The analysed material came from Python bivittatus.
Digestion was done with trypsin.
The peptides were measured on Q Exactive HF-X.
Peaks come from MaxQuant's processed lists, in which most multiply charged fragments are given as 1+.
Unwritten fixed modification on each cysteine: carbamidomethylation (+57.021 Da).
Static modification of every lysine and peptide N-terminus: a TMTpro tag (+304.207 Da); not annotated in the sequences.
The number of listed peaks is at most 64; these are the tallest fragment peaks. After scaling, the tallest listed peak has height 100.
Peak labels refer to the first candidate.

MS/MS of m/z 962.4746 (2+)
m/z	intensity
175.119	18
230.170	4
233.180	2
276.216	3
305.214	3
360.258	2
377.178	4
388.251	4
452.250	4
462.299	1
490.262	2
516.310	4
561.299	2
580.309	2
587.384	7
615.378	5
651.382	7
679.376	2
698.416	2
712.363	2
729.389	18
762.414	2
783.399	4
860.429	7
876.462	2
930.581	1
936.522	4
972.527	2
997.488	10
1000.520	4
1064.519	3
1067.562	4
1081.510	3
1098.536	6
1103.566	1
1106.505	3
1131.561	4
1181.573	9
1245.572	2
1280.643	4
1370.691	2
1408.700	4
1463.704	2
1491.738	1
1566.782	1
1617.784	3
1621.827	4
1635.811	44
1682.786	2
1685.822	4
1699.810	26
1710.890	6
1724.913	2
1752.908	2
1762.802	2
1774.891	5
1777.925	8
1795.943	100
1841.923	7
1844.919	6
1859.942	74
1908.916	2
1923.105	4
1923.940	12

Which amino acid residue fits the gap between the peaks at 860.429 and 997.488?
The gap is 137.059, which matches histidine (H), residue mass 137.059.

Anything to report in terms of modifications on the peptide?
Reportable modification: yes; oxidation on M1 and oxidation on M4.

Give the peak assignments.
175.12 -> y1 | 377.18 -> y3 | 490.26 -> y4 | 561.30 -> y5 | 729.39 -> y7 | 860.43 -> y8 | 997.49 -> y9 | 1098.54 -> y10 | 1245.57 -> y11 | 452.25 -> b1 | 580.31 -> b2 | 679.38 -> b3 | 1064.52 -> b6 | 712.36 -> y7-17 | 1081.51 -> y10-17 | 1181.57 -> y11-64 | 1280.64 -> y12-64 | 1408.70 -> y13-64 | 516.31 -> b2-64 | 615.38 -> b3-64 | 762.41 -> b4-64 | 1000.52 -> b6-64 | 1131.56 -> b7-64 | 1370.69 -> b10-64 | 1617.78 -> b12-17 | 1685.82 -> b13-64 | 651.38 -> a3 | 1923.94 -> precursor | 305.21 -> tag ion

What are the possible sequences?
M(+15.99)QVM(+15.99)THMPAAISDR
Est. probability: 0.99
Other candidates: none

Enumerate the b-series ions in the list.
b1, b2, b3 and b6.

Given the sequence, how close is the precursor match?
With a calculated m/z of 962.4741, the error comes to +0.5 ppm.